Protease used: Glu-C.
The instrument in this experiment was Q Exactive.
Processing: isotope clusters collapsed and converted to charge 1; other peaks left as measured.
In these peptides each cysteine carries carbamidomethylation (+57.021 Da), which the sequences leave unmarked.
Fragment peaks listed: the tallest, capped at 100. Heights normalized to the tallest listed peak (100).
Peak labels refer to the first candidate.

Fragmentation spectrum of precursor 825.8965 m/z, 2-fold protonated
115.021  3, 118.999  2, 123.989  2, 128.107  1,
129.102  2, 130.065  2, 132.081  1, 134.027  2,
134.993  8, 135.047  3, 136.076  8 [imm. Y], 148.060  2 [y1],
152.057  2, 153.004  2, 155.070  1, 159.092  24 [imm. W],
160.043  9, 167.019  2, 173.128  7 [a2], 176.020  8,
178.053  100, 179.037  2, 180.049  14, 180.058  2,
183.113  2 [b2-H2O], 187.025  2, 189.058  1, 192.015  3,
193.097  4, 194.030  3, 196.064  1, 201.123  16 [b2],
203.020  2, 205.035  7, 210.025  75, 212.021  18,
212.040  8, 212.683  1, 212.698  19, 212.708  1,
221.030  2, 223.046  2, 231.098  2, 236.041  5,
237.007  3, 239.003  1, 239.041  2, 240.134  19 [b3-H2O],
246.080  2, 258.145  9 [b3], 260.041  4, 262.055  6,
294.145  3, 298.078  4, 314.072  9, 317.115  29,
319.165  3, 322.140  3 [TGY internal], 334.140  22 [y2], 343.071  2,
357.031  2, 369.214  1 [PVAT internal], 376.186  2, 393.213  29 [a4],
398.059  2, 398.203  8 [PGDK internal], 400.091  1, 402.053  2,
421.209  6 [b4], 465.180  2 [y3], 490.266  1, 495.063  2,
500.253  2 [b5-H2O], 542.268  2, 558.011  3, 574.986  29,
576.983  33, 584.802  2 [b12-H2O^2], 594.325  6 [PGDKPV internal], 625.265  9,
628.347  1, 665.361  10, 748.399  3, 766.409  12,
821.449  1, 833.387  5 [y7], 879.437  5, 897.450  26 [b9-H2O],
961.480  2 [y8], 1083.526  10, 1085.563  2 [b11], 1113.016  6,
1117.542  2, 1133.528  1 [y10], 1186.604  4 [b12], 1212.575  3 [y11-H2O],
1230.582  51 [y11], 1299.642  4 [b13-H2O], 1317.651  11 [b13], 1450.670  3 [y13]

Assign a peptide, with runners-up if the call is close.
VTGYPGDKPVATMWE, 0.99

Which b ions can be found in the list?
b2, b3, b4, b11, b12 and b13.

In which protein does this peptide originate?
Glutamyl endopeptidase (sspA, P0C1U8, Staphylococcus aureus), residues 199 to 213.

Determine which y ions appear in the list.
y1, y2, y3, y7, y8, y10, y11 and y13.